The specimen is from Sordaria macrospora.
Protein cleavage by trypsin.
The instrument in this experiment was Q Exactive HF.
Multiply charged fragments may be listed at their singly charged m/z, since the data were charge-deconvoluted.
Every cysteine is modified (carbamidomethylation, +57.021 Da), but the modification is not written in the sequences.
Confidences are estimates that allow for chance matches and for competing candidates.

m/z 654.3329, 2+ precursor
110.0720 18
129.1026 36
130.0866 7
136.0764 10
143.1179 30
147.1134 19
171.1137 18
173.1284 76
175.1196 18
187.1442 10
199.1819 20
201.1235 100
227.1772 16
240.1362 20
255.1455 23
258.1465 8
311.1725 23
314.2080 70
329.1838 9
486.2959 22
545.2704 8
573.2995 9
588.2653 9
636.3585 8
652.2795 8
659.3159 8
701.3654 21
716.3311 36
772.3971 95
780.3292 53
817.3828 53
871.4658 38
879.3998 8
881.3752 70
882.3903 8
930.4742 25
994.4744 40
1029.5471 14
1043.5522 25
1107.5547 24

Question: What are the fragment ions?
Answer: [(173.13, "a2"), (175.12, "y1"), (199.18, "internal LL-CO"), (201.12, "b2"), (227.18, "internal LL"), (314.21, "b3"), (545.27, "y11-H2O^2"), (652.28, "y6"), (659.32, "y7-CH4SO"), (716.33, "y8-CH4SO"), (780.33, "y8"), (817.38, "y9-CH4SO"), (881.38, "y9"), (994.47, "y10"), (1043.55, "y11-CH4SO"), (1107.55, "y11")]

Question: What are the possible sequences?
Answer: {"TVLLTGASEGM[+15.9949]GR": "99%"}

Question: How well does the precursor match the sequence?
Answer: m/z (calc) = 654.3348; error = -2.9 ppm.

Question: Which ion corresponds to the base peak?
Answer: The peak at m/z 201.1235 belongs to b2, i.e. the first 2 residues (TV), charge 1+.

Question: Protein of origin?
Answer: 3-dehydrosphinganine reductase (SMACR_06713, A0A8S8ZV99), residues 53 to 65.